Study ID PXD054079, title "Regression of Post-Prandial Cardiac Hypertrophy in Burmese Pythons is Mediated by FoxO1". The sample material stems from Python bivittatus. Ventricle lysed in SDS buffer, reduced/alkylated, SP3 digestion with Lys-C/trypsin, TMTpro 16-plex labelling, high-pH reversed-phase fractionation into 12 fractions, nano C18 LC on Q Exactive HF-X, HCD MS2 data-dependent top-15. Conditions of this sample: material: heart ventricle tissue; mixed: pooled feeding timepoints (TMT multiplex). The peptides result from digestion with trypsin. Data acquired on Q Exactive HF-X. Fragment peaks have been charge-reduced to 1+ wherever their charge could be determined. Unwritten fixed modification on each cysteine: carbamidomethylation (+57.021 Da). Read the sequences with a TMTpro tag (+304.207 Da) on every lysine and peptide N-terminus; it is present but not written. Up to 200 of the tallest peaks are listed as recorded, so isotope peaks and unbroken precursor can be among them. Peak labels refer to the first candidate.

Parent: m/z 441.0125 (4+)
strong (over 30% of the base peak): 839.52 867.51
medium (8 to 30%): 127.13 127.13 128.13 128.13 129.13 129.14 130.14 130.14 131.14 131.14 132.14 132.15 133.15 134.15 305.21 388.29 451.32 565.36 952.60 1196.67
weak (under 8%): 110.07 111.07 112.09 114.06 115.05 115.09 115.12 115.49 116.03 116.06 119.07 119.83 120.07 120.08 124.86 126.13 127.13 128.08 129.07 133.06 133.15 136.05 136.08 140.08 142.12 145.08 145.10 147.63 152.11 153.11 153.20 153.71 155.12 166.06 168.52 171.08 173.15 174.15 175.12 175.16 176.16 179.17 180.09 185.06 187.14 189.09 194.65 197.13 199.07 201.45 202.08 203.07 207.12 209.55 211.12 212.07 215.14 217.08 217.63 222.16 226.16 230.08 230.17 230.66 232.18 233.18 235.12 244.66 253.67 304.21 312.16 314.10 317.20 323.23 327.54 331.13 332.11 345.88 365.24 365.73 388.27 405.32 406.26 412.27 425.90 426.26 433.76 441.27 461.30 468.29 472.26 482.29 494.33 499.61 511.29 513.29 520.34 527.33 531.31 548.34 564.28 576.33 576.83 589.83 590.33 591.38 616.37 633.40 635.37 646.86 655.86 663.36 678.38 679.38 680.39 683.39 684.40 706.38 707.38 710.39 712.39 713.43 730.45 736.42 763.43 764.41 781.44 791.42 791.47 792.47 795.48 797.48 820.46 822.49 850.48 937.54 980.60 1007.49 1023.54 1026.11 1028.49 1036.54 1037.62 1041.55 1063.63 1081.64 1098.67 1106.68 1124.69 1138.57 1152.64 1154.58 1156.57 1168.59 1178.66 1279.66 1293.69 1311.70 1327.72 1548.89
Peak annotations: 451.32 (y1 +K) | 226.16 (y1^2+) | 565.36 (y2 +N) | 680.39 (y3 +D) | 781.44 (y4 +T) | 406.26 (b1 +T) | 633.40 (b3 +AR) | 317.20 (b3^2+) | 730.45 (b4 +P) | 365.73 (b4^2+) | 867.51 (b5 +H) | 980.60 (b6 +I) | 327.54 (b6^3+) | 1081.64 (b7 +T) | 1196.67 (b8 +D) | 655.86 (b9^2+ +N) | 548.34 (y2-NH3) | 663.36 (y3-NH3) | 763.43 (y4-H2O) | 764.41 (y4-NH3) | 616.37 (b3-NH3) | 713.43 (b4-NH3) | 850.48 (b5-NH3) | 482.29 (b6-NH3^2+) | 1063.63 (b7-H2O) | 1178.66 (b8-H2O) | 589.83 (b8-H2O^2+) | 590.33 (b8-NH3^2+) | 1293.69 (b9-NH3) | 646.86 (b9-H2O^2+) | 839.52 (a5) | 952.60 (a6) | 187.14 (internal-IT-CO) | 189.09 (internal-TD-CO) | 197.13 (internal-IT-H2O) | 199.07 (internal-TD-H2O) | 202.08 (internal-DN-CO) | 207.12 (internal-PH-CO) | 215.14 (internal-IT) | 217.08 (internal-TD) | 230.08 (internal-DN) | 235.12 (internal-PH) | 331.13 (internal-TDN) | 564.28 (internal-PHITD) | 110.07 (Imm-H) | 112.09 (Imm-R-NH3) | 305.21 (intact tag) | 126.13 (reporter ion) | 127.13 (reporter ion) | 127.13 (reporter ion) | 127.13 (reporter ion) | 128.13 (reporter ion) | 128.13 (reporter ion) | 129.13 (reporter ion) | 129.14 (reporter ion) | 130.14 (reporter ion) | 130.14 (reporter ion) | 131.14 (reporter ion) | 131.14 (reporter ion) | 132.14 (reporter ion) | 132.15 (reporter ion) | 133.15 (reporter ion) | 133.15 (reporter ion) | 134.15 (reporter ion) | 111.07 (Imm-H isotope)
Peptide candidates:
1) TARPHITDNK, 0.99
Modifications: only the fixed ones
Calculated monoisotopic mass: 1760.0190 Da
Precursor error: +1.1 ppm
Share of listed intensity explained: 81%
Backbone bonds with an ion: 8 of 9
Precursor neutral mass: 1760.021 Da
Residues whose order the peaks leave open: A2-R3